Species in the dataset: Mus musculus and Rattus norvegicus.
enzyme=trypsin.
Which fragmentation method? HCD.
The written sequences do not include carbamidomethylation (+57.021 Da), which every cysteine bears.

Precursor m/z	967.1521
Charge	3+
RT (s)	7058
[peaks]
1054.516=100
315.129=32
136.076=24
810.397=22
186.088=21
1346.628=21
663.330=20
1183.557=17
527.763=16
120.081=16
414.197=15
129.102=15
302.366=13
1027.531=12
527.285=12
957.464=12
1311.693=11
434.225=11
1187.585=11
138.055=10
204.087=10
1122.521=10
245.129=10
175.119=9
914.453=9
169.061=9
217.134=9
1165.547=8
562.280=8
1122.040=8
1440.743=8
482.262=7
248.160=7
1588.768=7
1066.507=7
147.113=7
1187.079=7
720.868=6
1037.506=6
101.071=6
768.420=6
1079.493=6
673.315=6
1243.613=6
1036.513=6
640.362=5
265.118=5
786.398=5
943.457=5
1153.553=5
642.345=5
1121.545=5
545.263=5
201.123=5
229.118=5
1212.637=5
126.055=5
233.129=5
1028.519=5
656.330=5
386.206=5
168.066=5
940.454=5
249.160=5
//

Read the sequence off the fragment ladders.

Precursor m/z 967.1521, charge 3+, neutral mass 2898.434 Da.

Reading from the C-terminal end, the y series starts at water plus a proton (19.018):
y1 147.113: +128.095 = K
y2 248.160: +101.047 = T
y? 434.225: +186.065 = a gap that could be W, or A + D, or E + G
y? 562.280: +128.055 = Q
y? 663.330: +101.050 = T
y? 810.397: +147.067 = F
y? 957.464: +147.067 = F
y? 1054.516: +97.052 = P
y? 1183.557: +129.041 = E
y? 1346.628: +163.071 = Y
y? 1588.768: +242.140 = a gap that could be E + L/I, or K + N
Mass difference, last y ion to MH+: 1310.67 = a gap, not read here

Stepping through the b ions from the N-terminus, beginning from a proton (1.007):
b2 186.088: +185.081 = a gap that could be A + N, or G + Q
b3 315.129: +129.041 = E
b4 414.197: +99.068 = V
b5 527.285: +113.088 = L/I
b6 640.362: +113.077 = L/I
b7 768.420: +128.058 = Q
b? 1212.637: +444.217 = a gap, not read here
b? 1311.693: +99.056 = V
b? 1440.743: +129.050 = E

Given the precursor mass, the b ion at 1440.743 and the y ion at 1346.628 break bonds that are 113.08 apart: L/I

Sequence with mass gaps: [185.081 Da]EVLLQ[444.217 Da]VELYEPFFTQ[186.065 Da]TK. I and L are not distinguished.

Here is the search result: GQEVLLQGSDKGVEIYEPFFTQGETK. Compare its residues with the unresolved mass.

185.081 Da is GQ, whose residues add up to 185.080.
444.217 Da is GSDKG, whose residues add up to 444.197.
186.065 Da is GE, whose residues add up to 186.064.
The peptide's calculated mass is 2898.429 Da.

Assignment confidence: 99%
Ions assigned: 101.07: imm. Q, 120.08: imm. F, 129.10: y1-H2O, 136.08: imm. Y, 147.11: y1, 169.06: b2-NH3, 186.09: b2, 201.12: int EV-CO, 217.13: int PF-CO, 229.12: int EV, 245.13: int PF, 248.16: y2, 315.13: b3, 386.21: a4, 414.20: b4, 434.23: y4, 527.29: b5, 527.76: y9++, 545.26: y5-NH3, 562.28: y5, 640.36: b6, 663.33: y6, 720.87: b14++, 768.42: b7, 810.40: y7, 914.45: b17-H2O++, 940.45: y8-NH3, 957.46: y8, 1036.51: y9-H2O, 1037.51: y9-NH3, 1054.52: y9, 1066.51: y19++, 1121.55: y20-H2O++, 1122.04: y20-NH3++, 1165.55: y10-H2O, 1183.56: y10, 1187.08: y21++, 1187.59: y21++ isotope, 1212.64: b12, 1243.61: y22++, 1311.69: b13, 1346.63: y11, 1440.74: b14, 1588.77: y13